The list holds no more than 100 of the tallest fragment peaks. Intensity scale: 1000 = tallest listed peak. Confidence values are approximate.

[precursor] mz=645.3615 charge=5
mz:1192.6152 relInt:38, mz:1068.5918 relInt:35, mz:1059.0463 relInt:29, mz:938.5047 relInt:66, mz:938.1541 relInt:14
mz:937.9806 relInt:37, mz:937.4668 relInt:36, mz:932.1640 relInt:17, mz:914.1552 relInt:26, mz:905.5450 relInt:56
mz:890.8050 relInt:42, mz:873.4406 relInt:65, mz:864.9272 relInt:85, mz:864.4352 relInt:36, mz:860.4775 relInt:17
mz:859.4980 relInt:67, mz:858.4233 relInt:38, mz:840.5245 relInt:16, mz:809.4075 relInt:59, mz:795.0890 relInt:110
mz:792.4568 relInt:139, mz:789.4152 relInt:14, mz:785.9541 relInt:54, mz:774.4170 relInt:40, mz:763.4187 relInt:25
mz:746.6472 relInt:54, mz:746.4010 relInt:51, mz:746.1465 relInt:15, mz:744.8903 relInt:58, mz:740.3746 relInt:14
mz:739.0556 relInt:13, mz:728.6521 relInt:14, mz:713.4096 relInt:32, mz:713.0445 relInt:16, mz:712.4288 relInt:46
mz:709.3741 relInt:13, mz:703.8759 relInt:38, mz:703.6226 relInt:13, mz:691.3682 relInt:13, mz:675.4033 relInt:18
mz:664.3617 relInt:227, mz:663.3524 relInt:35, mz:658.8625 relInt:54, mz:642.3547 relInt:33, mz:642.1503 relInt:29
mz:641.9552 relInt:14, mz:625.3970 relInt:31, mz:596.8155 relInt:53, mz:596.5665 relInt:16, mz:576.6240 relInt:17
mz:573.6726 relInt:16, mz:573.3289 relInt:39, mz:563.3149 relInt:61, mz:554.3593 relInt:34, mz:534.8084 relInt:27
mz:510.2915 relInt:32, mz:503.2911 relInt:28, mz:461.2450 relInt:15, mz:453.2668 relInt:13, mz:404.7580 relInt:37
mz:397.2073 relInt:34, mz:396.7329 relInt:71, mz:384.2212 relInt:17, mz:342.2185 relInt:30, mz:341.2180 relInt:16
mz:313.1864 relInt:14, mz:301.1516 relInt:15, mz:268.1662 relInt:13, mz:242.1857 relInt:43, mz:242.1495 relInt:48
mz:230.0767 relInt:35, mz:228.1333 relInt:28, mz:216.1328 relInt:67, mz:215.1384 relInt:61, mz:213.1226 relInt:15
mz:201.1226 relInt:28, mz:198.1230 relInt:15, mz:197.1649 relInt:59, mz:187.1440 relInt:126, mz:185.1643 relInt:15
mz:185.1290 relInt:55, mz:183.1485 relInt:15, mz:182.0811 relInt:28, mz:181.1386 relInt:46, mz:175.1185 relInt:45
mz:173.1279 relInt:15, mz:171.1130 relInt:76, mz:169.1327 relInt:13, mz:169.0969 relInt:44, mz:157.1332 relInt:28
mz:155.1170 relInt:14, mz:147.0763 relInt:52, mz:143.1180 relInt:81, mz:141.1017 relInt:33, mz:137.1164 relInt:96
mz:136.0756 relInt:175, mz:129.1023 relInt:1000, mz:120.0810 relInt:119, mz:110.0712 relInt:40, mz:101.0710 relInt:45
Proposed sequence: KIAVAAASKPAVEIKQEGDTFYIKTSTTVR
How sure: 0.99
Lower-ranked matches: none
Mods: none; Elemental formula: C144H240N38O45; Precursor error: +1.6 ppm; Taxon: Homo sapiens
Explained peaks: 664.3617 is y_6; 136.0756 is imm. Y; 792.4568 is y_7; 120.0810 is imm. F; 795.0890 is y_21^3; 864.9272 is y_15-NH3^2; 396.7329 is y_7^2; 859.4980 is b_17-NH3^2; 873.4406 is y_15^2; 563.3149 is y_5; 809.4075 is y_14^2; 744.8903 is y_13^2; 905.5450 is y_8; 658.8625 is y_11^2; 242.1495 is AVA internal; 712.4288 is b_8; 175.1185 is y_1; 101.0710 is imm. Q; 242.1857 is b_2; 864.4352 is y_15-H2O^2; 1068.5918 is y_9; 397.2073 is PAVE internal; 554.3593 is b_6; 642.3547 is precursor-NH3^5 M+2; 510.2915 is PAVEI internal; 625.3970 is b_7; 642.1503 is precursor-NH3^5 M+1; 534.8084 is y_9^2; 914.1552 is y_25^3; 675.4033 is b_14^2; 384.2212 is ASKP internal; 840.5245 is b_9; 301.1516 is AAAS internal; 641.9552 is precursor-NH3^5; 313.1864 is SKP internal; 453.2668 is y_8^2; 739.0556 is y_19^3; 268.1662 is PAV internal

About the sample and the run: The sample material stems from Homo sapiens. Recorded for this sample: strain: MCF-7; material: cell lysate; method: SILAC, Q Exactive; silac pair: MCF-7 vs MCF-7 control. Proteins were cut into peptides with trypsin. The peptide ions were fragmented by HCD.